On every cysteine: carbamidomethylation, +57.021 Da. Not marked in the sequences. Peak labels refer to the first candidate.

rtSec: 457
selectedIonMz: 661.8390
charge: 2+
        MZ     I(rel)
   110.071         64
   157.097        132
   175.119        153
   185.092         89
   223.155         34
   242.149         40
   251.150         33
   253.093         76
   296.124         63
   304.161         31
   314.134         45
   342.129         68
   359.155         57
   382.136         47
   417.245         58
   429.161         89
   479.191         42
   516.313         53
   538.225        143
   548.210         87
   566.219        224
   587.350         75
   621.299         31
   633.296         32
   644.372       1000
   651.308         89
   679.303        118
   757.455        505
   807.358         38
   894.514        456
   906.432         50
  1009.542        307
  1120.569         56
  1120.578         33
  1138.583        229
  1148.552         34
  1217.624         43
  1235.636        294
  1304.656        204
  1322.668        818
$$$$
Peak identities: y1 (175.119), y2 (304.161), y3 (417.245), y4 (516.313), y5 (587.350), y6 (644.372), y7 (757.455), y8 (894.514), y9 (1009.542), y10 (1138.583), y11 (1235.636), b2 (185.092), b3 (314.134), b4 (429.161), b5 (566.219), b6 (679.303), b8 (807.358), b9 (906.432), b11 (1148.552), y10-H2O (1120.578), y11-H2O (1217.624), b3-H2O (296.124), b5-H2O (548.210), a2 (157.097), a5 (538.225), a6 (651.308), a11 (1120.569), p (1322.668), internal HI-CO (223.155), internal IGA (242.149), internal HI (251.150), internal DH (253.093), internal PED (342.129), internal EDH (382.136), internal PEDH (479.191), imm. H (110.071)
Proposed peptides:
1. SPEDHIGAVLER 0.99
PTMs: none; Molecular formula: C56H91N17O20; Monoisotopic mass: 1321.6626 Da; Error: +0.6 ppm; Share of listed intensity explained: 95%; Bond coverage: 11 of 11; Measured neutral mass: 1321.663 Da; Residues whose order the peaks leave open: none

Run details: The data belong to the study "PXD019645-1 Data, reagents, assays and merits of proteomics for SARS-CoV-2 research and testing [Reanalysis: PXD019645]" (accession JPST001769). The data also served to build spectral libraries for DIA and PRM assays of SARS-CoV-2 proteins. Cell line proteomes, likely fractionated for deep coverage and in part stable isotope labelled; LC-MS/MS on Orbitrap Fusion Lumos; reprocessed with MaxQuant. The proteins were cleaved with trypsin. The spectra were recorded on Orbitrap Fusion Lumos.